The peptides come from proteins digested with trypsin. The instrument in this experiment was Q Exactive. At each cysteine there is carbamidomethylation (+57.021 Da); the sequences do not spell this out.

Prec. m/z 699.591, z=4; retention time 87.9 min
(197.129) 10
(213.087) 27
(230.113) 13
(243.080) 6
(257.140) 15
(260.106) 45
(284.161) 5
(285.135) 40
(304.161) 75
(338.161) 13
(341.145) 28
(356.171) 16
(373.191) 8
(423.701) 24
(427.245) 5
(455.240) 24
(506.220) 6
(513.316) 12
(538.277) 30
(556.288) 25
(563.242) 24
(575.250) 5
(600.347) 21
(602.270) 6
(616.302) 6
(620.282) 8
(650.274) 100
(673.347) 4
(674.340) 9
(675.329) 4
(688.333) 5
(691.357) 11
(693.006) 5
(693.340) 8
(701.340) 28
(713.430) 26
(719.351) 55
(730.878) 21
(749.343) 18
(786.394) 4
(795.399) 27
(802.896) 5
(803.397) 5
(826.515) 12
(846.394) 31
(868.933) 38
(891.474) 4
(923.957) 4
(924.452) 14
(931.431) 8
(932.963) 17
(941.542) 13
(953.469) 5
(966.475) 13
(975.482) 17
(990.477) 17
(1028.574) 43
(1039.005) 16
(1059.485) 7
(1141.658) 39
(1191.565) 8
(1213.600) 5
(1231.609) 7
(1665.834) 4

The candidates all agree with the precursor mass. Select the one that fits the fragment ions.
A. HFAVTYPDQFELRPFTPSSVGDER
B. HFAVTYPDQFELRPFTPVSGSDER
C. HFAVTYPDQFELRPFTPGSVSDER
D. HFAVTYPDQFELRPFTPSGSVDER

Answer: B
Matched b and y ions stand at 22 for A, 25 for B, 23 for C and 22 for D.

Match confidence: high
Matched peaks: 197.13: int. PV | 213.09: int. PD | 257.14: a2 | 284.16: int. PVS | 285.14: b2 | 304.16: y2 | 338.16: b3-H2O | 341.15: int. PDQ | 356.17: b3 | 423.70: y8++ | 427.25: a4 | 455.24: b4 | 506.22: y4 | 538.28: b5-H2O | 556.29: b5 | 563.24: y5 | 650.27: y6 | 674.34: y12++ | 691.36: a6 | 693.01: y18+++ | 693.34: y18+++ 13C | 701.34: b6-H2O | 719.35: b6 | 730.88: y13++ | 749.34: y7 | 786.39: y14-H2O++ | 795.40: y14++ | 802.90: b13++ | 803.40: b13++ 13C | 846.39: y8 | 868.93: y15++ | 923.96: y16-H2O++ | 924.45: y16-NH3++ | 931.43: b8 | 932.96: y16++ | 966.48: b16-H2O++ | 975.48: b16++ | 990.48: y17++ | 1039.01: y18++ | 1059.49: b9 | 1191.57: y11